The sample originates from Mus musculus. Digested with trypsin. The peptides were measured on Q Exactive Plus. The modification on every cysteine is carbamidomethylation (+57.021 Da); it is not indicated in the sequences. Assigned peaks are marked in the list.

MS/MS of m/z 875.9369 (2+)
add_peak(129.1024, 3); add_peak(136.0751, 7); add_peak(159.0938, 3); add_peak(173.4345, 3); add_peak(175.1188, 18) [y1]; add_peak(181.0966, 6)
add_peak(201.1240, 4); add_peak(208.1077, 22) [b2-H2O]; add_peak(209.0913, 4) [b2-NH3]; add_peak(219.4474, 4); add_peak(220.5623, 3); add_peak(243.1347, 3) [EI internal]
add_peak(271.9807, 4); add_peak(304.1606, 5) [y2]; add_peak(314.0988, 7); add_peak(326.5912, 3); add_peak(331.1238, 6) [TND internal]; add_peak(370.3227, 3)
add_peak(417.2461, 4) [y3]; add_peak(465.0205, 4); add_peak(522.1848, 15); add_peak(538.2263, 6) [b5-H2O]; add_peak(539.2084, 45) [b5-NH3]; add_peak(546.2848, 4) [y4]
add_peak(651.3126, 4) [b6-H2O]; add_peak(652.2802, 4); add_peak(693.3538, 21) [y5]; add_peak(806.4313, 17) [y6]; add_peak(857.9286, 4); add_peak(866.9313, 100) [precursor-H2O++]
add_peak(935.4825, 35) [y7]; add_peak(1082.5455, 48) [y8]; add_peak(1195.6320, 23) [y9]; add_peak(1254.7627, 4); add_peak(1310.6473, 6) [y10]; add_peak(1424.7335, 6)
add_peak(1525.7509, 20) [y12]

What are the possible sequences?
QPTNDLFEIFEIER
Assignment confidence: 99%

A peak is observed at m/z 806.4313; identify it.
Ion y6 is the peak at m/z 806.4313: the last 6 residues (IFEIER), charge 1+.

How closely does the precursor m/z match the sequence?
Referenced to the computed m/z of 875.9360, the error is +1.1 ppm.